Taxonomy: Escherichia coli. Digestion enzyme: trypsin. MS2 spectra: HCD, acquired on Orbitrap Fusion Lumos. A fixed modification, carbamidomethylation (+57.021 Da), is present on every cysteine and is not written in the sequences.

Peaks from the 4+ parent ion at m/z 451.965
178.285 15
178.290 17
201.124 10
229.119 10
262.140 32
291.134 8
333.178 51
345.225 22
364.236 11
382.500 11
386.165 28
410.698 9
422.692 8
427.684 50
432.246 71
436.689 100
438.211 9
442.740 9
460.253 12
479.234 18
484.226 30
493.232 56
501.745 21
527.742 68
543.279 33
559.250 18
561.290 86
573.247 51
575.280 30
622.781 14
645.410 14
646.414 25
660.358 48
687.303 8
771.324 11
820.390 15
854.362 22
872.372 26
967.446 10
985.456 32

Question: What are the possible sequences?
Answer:
#1 HAHYFDTLCVEVADK (prob. 99%)

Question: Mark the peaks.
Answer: 201.124 = internal-VE-CO, 229.119 = internal-VE, 262.140 = y2, 333.178 = y3, 382.500 = b9^3, 386.165 = b6^2, 410.698 = y7^2, 427.684 = b7-H2O^2, 432.246 = y4, 436.689 = b7^2, 484.226 = b8-H2O^2, 493.232 = b8^2, 543.279 = y5-H2O, 561.290 = y5, 573.247 = b9^2, 575.280 = y10^2, 622.781 = b10^2, 660.358 = y6, 687.303 = b11^2, 771.324 = b6, 820.390 = y7, 854.362 = b7-H2O, 872.372 = b7, 967.446 = b8-H2O, 985.456 = b8

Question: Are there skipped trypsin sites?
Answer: There are none.

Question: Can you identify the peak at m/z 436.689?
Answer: mz=436.689; ion=b7^2; description=the first 7 residues (HAHYFDT), charge 2+

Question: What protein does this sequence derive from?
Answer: Glycine dehydrogenase (decarboxylating) (gcvP, Q8XD33), residues 384 to 398.